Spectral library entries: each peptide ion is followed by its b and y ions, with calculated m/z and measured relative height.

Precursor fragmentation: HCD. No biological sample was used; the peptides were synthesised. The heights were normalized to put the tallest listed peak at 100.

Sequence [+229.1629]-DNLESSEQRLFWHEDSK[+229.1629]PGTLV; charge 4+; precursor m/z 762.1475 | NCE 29
231.17 ... 20 "y2"; 345.20 ... 10 "b1"; 486.29 ... 100 "y5"; 572.32 ... 10 "b3";
624.65 ... 20 "b13+++"; 656.36 ... 10 "y10++"; 667.66 ... 30 "b14+++"; 701.37 ... 30 "b4";
706.00 ... 30 "b15+++"; 724.39 ... 10 "y16+++"; 753.40 ... 10 "y17+++"; 774.90 ... 40 "b11++";
854.10 ... 80 "b17+++"; 867.94 ... 50 "b12++"; 930.58 ... 20 "y7"; 936.47 ... 10 "b13++";
1004.47 ... 10 "b7"; 1045.61 ... 30 "y8"; 1174.65 ... 20 "y9"

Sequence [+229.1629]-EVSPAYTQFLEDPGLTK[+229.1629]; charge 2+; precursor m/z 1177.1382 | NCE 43
359.21 ... 94 "b1"; 376.28 ... 30 "y1"; 458.28 ... 48 "b2"; 477.32 ... 28 "y2";
545.31 ... 50 "b3"; 590.41 ... 9 "y3"; 642.37 ... 4 "b4"; 647.43 ... 8 "y4";
713.40 ... 24 "b5"; 744.48 ... 100 "y5"; 859.51 ... 6 "y6"; 876.47 ... 15 "b6";
977.51 ... 7 "b7"; 988.55 ... 2 "y7"; 1101.64 ... 2 "y8"; 1105.57 ... 6 "b8";
1248.70 ... 1 "y9"; 1252.64 ... 4 "b9"; 1365.73 ... 1 "b10"

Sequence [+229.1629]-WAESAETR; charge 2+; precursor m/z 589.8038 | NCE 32
175.12 ... 20 "y1"; 276.17 ... 100 "y2"; 416.25 ... 15 "b1"; 476.25 ... 1 "y4";
487.29 ... 7 "b2"; 563.28 ... 15 "y5"; 616.33 ... 18 "b3"; 692.32 ... 6 "y6";
703.36 ... 12 "b4"; 763.36 ... 23 "y7"; 774.40 ... 19 "b5"; 903.44 ... 81 "b6";
1004.49 ... 11 "b7"

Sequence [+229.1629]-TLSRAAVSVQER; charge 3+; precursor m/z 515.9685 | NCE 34
175.12 ... 100 "y1"; 266.15 ... 1 "y4++"; 304.16 ... 5 "y2"; 309.66 ... 2 "y5++";
331.22 ... 8 "b1"; 344.22 ... 65 "b4++"; 359.20 ... 3 "y6++"; 379.74 ... 6 "b5++";
415.26 ... 10 "b6++"; 432.22 ... 13 "y3"; 444.30 ... 13 "b2"; 464.79 ... 14 "b7++";
508.31 ... 37 "b8++"; 531.29 ... 9 "y4"; 551.80 ... 3 "y10++"; 557.84 ... 43 "b9++";
618.32 ... 44 "y5"; 621.87 ... 45 "b10++"; 686.39 ... 48 "b11++"; 717.39 ... 16 "y6";
788.43 ... 10 "y7"; 859.46 ... 15 "y8"; 1015.61 ... 1 "b8"; 1114.68 ... 1 "b9"

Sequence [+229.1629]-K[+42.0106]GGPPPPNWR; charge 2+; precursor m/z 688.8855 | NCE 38
175.12 ... 36 "y1"; 354.72 ... 13 "b5++"; 361.20 ... 11 "y2"; 400.28 ... 63 "b1";
432.23 ... 5 "y7++"; 457.30 ... 18 "b2"; 514.32 ... 100 "b3"; 572.29 ... 14 "y4";
611.37 ... 40 "b4"; 669.35 ... 17 "y5"; 708.42 ... 7 "b5"; 766.40 ... 20 "y6";
863.45 ... 39 "y7"; 920.47 ... 19 "y8"; 977.50 ... 86 "y9"; 1016.57 ... 20 "b8";
1202.65 ... 11 "b9"